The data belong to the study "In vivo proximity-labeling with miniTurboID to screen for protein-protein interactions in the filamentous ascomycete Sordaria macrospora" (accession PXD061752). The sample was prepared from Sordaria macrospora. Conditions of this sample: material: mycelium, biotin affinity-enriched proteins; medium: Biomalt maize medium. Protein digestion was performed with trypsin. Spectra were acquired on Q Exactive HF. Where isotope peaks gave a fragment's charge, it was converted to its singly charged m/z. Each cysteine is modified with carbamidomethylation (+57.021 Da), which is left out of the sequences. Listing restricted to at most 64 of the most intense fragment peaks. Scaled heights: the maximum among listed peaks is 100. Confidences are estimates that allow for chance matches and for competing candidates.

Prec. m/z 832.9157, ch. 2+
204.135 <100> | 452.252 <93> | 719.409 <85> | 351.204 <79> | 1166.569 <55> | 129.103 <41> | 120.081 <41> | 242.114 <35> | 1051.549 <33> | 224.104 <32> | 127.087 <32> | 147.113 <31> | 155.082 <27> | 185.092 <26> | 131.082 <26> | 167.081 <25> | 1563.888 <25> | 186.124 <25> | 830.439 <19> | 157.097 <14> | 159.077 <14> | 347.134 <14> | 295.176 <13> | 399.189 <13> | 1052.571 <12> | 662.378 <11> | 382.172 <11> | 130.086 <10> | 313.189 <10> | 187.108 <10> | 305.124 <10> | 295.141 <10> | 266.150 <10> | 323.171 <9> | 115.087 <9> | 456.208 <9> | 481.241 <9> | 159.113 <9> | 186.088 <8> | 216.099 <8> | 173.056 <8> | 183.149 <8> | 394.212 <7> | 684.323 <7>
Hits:
- SAGPSVDGFQGPITFGK (confidence 0.99)
PTMs: none
Elemental formula: C75H113N19O24
Calculated monoisotopic mass: 1663.8206 Da
Precursor error: -2.2 ppm
Intensity explained: 87%
Protein match: Uncharacterized protein (SMACR_04420, A0A8S8ZRA8)
Taxon: Sordaria macrospora
Measured neutral mass: 1663.817 Da
Order taken from the database: S1-A2, P4-V6, G8-Q10, P12-I13
Peak labels: 120.081 (immonium F), 127.087 (int(GP-CO)), 129.103 (y(1)-H2O), 130.086 (y(1)-NH3), 131.082 (a(2)), 147.113 (y(1)), 155.082 (int(GP)), 157.097 (int(PS-CO)), 159.077 (b(2)), 167.081 (int(PS-H2O)), 173.056 (int(DG)), 185.092 (int(PS)), 186.088 (int(QG)), 186.124 (y(2)-H2O), 187.108 (y(2)-NH3), 204.135 (y(2)), 216.099 (b(3)), 224.104 (int(GPS-H2O)), 242.114 (int(GPS)), 295.141 (b(4)-H2O), 351.204 (y(3)), 382.172 (b(5)-H2O), 399.189 (int(PSVD)), 452.252 (y(4)), 456.208 (int(PSVDG)), 481.241 (b(6)-H2O), 662.378 (y(6)), 719.409 (y(7)), 830.439 (y(8)-NH3), 1051.549 (y(10)), 1166.569 (y(11))